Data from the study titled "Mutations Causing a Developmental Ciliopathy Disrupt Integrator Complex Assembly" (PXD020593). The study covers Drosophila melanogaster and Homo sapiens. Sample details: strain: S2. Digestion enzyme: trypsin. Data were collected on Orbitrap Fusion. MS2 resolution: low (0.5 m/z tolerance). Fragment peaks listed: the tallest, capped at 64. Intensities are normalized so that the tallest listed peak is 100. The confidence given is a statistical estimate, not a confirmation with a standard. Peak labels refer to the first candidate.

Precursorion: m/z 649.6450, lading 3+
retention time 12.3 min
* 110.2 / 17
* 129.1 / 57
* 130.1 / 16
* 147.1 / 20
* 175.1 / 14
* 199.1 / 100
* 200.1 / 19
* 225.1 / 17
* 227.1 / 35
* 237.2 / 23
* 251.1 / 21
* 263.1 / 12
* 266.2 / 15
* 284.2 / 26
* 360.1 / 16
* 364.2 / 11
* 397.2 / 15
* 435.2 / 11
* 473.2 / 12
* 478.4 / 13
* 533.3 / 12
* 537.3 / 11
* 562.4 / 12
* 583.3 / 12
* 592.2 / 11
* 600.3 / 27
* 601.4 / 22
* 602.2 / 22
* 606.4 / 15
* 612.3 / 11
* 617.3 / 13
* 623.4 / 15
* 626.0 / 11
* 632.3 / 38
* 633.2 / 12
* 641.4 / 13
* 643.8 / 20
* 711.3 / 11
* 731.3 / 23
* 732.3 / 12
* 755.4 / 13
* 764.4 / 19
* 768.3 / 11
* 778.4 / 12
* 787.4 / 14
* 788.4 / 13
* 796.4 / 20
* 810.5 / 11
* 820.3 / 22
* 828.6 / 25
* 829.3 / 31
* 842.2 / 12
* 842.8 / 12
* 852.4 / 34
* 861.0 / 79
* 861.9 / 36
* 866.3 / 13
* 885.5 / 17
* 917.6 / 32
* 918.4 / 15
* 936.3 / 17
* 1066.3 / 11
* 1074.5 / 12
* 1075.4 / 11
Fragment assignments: 147.1 -> y1, 284.2 -> y2, 397.2 -> y3, 768.3 -> y7, 533.3 -> y9^2+, 602.2 -> y10^2+, 796.4 -> y13^2+, 861.0 -> y14^2+, 917.6 -> y15^2+, 227.1 -> b2, 632.3 -> b5, 626.0 -> b10^2+, 129.1 -> y1-H2O, 266.2 -> y2-H2O, 199.1 -> a2, 643.8 -> prec-H2O^3+, 110.2 -> Imm-H, 633.2 -> b5 isotope
First choice: LLEEM(+15.99)IHHC(+57.02)AANDIHK, confident
Calculated monoisotopic mass: 1945.9139 Da
Share of listed intensity explained: 42%
Protein: Replication factor C subunit 2 (RfC4, P53034)